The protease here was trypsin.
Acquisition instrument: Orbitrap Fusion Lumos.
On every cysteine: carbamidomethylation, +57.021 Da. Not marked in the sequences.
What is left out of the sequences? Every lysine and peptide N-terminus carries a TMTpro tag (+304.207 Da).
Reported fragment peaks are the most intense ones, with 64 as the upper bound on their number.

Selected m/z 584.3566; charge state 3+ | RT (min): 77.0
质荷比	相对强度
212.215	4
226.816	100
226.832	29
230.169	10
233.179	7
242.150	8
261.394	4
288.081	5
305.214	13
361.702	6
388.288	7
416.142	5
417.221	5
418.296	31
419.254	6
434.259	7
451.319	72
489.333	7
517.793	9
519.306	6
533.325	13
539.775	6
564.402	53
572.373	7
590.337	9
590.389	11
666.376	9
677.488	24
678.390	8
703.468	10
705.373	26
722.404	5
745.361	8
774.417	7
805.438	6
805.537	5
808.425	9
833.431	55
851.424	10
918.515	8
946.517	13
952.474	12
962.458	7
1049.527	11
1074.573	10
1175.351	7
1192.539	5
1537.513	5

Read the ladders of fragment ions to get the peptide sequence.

At charge 3+, a precursor m/z of 584.3566 gives a neutral mass of 1750.048 Da.

y series, read from the C-terminus, beginning at water plus a proton (19.018):
y1 451.319: +432.301 = K(+304.21)
y2 564.402: +113.083 = L/I
y3 677.488: +113.086 = L/I
y4 805.537: +128.049 = Q
Difference between MH+ and the last y ion: 945.52 = an unassigned stretch

With a proton (1.007) as the starting point, the b ladder from the N-terminus reads:
b1 418.296: +417.289 = L/I with the terminal +304.21
b2 533.325: +115.029 = tentatively D
b4 705.373: +172.048 = a gap that fits D + G (order open)
b5 833.431: +128.058 = Q
b6 946.517: +113.086 = L/I
b7 1074.573: +128.056 = Q
How far from the last b ion to MH+ minus water? 658.47 = an unassigned stretch

From these steps alone: L[115.029 Da][172.048 Da]QLQLLK. L is written for L/I.

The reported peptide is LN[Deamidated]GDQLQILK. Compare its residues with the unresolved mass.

N[Deamidated] weighs 115.027, for the gap of 115.029.
GD weighs 172.048, for the gap of 172.048.
Total: 1750.049 Da calculated, 1750.048 Da from the precursor.

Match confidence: high, 99%
Identified fragments:
242.150	int QL
288.081	int N[Deamidated]GD
305.214	tag ion
416.142	int N[Deamidated]GDQ
418.296	b1
451.319	y1
533.325	b2
564.402	y2
677.488	y3
705.373	b4
805.438	a5
805.537	y4
833.431	b5
918.515	a6
946.517	b6
1074.573	b7